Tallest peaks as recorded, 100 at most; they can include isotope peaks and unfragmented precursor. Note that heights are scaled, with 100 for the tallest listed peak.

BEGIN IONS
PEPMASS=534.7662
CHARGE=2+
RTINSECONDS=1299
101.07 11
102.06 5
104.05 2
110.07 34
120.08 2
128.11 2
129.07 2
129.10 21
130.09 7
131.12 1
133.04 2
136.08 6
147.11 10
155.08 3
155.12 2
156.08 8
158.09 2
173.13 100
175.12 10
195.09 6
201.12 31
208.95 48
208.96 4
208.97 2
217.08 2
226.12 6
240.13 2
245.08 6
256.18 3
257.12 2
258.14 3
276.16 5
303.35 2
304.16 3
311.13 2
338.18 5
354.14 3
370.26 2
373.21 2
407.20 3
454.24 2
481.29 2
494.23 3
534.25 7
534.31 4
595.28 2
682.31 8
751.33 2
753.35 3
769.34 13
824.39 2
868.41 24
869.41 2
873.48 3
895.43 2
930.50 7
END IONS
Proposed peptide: TVVSSTSMEK
Reliability: 99%
Close rivals: -
PTMs: none | Calculated monoisotopic mass: 1067.5169 Da | Precursor neutral mass: 1067.518 Da | Order taken from the database: T1-V2
Interpreted peaks: 173.13 a2+, 201.12 b2+, 868.41 y8+, 129.10 y1-H2O+, 769.34 y7+, 147.11 y1+, 682.31 y6+, 130.09 y1-NH3+, 276.16 y2+, 102.06 immonium E, 407.20 y3+, 258.14 y2-H2O+, 494.23 y4+, 869.41 y8+ 13C, 104.05 immonium M, 373.21 VVSS internal, 751.33 y7-H2O+, 595.28 y5+

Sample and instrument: The sample analysed here came from Macrostomum lignano. Recorded for this sample: strain: DV1; material: tail tissue; extract: deglycosylated. Digestion of the proteins employed trypsin. Recorded with HCD fragmentation (instrument: Q Exactive).